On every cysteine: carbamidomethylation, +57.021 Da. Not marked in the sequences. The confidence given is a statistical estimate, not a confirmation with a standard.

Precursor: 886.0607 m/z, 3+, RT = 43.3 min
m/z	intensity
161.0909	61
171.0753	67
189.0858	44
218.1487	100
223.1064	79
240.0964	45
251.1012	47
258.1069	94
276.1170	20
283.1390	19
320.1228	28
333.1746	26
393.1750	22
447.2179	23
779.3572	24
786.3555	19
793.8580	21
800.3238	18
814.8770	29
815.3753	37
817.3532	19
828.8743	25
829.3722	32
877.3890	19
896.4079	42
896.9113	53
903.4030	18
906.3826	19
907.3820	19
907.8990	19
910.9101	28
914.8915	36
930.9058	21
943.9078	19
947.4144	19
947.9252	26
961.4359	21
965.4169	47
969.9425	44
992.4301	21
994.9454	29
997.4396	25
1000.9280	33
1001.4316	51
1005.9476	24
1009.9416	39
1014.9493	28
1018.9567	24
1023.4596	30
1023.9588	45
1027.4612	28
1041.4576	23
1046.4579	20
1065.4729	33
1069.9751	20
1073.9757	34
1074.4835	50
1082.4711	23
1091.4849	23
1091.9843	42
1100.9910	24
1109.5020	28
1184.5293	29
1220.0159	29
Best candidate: TSSYATGPANLGNSLIAYFNENDAK with a calcium ion in place of two protons (+37.947 Da); the site is not settled
Certainty: about even
Competing matches: none in contention
Observed mass: 2655.160 Da
Labelled peaks:
* 161.0909 = a2
* 171.0753 = b2-H2O
* 189.0858 = b2
* 218.1487 = y2
* 258.1069 = b3-H2O
* 276.1170 = b3
* 283.1390 = internal PAN
* 333.1746 = y3
* 393.1750 = internal YATG
* 447.2179 = y4
* 910.9101 = y16^2+
* 994.9454 = y18^2+
* 1014.9493 = y19-NH3^2+
* 1023.4596 = y19^2+
* 1023.9588 = y19^2+ iso1
* 1065.4729 = y20-NH3^2+
* 1073.9757 = y20^2+
* 1074.4835 = y20^2+ iso1
* 1100.9910 = y21-NH3^2+
* 1109.5020 = y21^2+

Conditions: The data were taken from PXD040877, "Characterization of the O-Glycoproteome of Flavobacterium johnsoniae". Derived from Flavobacterium johnsoniae UW101. Sample conditions: strain: UW101; material: soluble fraction; extract: SDS-PAGE gel bands, trypsin digest. Proteins were cut into peptides with trypsin. Instrument | Orbitrap Fusion Lumos.